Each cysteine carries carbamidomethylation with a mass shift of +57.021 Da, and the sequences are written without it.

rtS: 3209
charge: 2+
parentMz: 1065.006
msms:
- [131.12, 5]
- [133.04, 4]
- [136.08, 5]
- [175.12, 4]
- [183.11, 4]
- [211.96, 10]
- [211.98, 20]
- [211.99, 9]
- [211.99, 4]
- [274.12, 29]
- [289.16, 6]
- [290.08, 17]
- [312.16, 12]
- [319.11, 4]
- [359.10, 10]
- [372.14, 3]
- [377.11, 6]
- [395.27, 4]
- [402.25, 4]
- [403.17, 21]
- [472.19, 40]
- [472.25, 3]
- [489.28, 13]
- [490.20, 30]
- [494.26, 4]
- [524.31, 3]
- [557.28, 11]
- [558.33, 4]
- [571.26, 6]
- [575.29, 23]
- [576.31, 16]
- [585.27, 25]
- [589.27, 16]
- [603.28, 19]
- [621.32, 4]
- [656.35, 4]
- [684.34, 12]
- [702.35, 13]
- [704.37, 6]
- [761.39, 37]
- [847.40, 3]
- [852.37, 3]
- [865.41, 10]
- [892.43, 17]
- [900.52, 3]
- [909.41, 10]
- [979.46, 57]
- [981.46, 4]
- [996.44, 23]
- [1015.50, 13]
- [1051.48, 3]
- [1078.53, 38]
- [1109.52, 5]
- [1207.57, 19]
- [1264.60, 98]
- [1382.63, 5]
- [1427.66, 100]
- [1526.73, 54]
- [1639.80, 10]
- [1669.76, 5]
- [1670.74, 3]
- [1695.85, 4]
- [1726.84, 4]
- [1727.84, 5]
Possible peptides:
  LCESIVYGEVSMGQSSLNR | firm
Modified residues: only the fixed ones | Explained intensity: 79% | Backbone bonds with an ion: 17 of 18 | Protein: Zinc finger protein 136 (ZNF136, P52737) | Position in protein: 101-119 | Organism: Homo sapiens | Precursor neutral mass: 2127.997 Da | Order taken from the database: L1-C2
Labelled peaks:
133.04	immonium C(cam)
136.08	immonium Y
175.12	y(1)
274.12	b(2)
289.16	y(2)
290.08	internal CE
359.10	internal CES-H2O
377.11	internal CES
402.25	y(3)
403.17	b(3)
472.19	b(4)-H2O
472.25	y(4)-NH3
489.28	y(4)
490.20	b(4)
575.29	a(5)
576.31	y(5)
585.27	b(5)-H2O
603.28	b(5)
684.34	b(6)-H2O
702.35	b(6)
704.37	y(6)
761.39	y(7)
847.40	b(7)-H2O
865.41	b(7)
892.43	y(8)
979.46	y(9)
1051.48	b(9)
1078.53	y(10)
1207.57	y(11)
1264.60	y(12)
1427.66	y(13)
1526.73	y(14)
1639.80	y(15)
1726.84	y(16)
1727.84	y(16) iso1

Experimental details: The sample was prepared from Homo sapiens. The sample: strain: U2OS; material: cells; method: Q Exactive HF; fraction: F4. Proteins were subjected to digestion with trypsin. MS2 fragmentation method: HCD.